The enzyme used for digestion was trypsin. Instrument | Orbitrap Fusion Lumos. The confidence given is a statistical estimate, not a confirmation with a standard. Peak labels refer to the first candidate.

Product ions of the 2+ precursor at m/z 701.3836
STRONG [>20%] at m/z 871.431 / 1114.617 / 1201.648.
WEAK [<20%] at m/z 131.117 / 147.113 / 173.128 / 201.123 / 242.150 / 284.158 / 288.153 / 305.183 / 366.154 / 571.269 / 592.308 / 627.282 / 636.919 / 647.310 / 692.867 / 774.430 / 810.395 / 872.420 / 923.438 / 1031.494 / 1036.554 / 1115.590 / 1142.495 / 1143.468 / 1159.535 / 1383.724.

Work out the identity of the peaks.
y1: 147.113
a2: 173.128
b2: 201.123
b3: 288.153
y3: 305.183
y11-H2O++: 592.308
precursor-NH3++: 692.867
y7: 774.430
b8: 871.431
y10: 1114.617
y11: 1201.648

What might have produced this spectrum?
TVSPDKNELLSAK
Match probability: 99%
Next best: none

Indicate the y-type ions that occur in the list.
y1, y3, y7, y10 and y11.

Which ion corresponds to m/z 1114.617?
Identity of m/z 1114.617: y10 - the last 10 residues (PDKNELLSAK), charge 1+.